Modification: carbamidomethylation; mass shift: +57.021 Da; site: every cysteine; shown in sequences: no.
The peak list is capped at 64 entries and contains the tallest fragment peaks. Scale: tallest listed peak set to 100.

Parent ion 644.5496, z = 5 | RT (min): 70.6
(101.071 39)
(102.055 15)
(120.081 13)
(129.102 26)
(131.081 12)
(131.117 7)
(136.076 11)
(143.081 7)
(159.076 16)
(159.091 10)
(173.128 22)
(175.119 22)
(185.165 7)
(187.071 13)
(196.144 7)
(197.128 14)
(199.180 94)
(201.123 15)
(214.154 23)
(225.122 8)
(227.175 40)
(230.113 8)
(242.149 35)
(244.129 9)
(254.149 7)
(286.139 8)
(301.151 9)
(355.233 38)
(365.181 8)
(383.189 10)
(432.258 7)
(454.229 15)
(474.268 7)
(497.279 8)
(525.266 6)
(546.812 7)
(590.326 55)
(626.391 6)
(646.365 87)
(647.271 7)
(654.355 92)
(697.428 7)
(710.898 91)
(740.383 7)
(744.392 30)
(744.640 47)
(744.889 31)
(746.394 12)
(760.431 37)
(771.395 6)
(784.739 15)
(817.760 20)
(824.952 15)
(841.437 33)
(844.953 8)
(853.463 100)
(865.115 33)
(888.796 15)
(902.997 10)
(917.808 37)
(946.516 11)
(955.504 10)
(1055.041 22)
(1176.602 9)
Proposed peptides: {"LLQLSAAAVDKGCSVGEVLQSVLRYEKER": "99%"}
Modified residues: only the fixed ones | Molecular formula: C139H236N40O45S | Theoretical neutral mass: 3217.7129 Da | Explained intensity: 76% | From protein: A-kinase anchor protein 3 (AKAP3, O75969) | Position in protein: 803-831 | Precursor neutral mass: 3217.712 Da
Peak labels: 175.119 y1 +R | 432.258 y3 +KE | 497.279 y7^2 | 546.812 y8^2 +V | 590.326 y9^2 +S | 654.355 y10^2 +Q | 710.898 y11^2 +L | 474.268 y11^3 | 760.431 y12^2 +V | 824.952 y13^2 +E | 853.463 y14^2 +G | 902.997 y15^2 +V | 946.516 y16^2 +S | 1055.041 y18^2 +GC | 746.394 y19^3 +K | 1176.602 y20^2 +D | 784.739 y20^3 | 817.760 y21^3 +V | 841.437 y22^3 +A | 865.115 y23^3 +A | 888.796 y24^3 +A | 917.808 y25^3 +S | 955.504 y26^3 +L | 227.175 b2 +LL | 355.233 b3 +Q | 626.391 b6 +LSA | 697.428 b7 +A | 844.953 y14-NH3^2 | 199.180 a2 | 131.081 internal-SA-CO | 143.081 internal-AA | 159.076 internal-SA | 173.128 internal-LS-CO | 187.071 internal-GE | 201.123 internal-LS | 214.154 internal-LQ-CO | 230.113 internal-SAA | 242.149 internal-LQ | 244.129 internal-DK | 286.139 internal-AVD | 301.151 internal-DKG | 101.071 imm(Q) | 102.055 imm(E) | 136.076 imm(Y)

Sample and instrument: The specimen is from Homo sapiens. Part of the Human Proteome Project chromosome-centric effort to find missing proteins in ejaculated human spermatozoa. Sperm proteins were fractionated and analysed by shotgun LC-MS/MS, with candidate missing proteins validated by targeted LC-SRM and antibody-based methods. The sample: material: ejaculated spermatozoa. The sample was digested using trypsin. The experiment used HCD for fragmentation.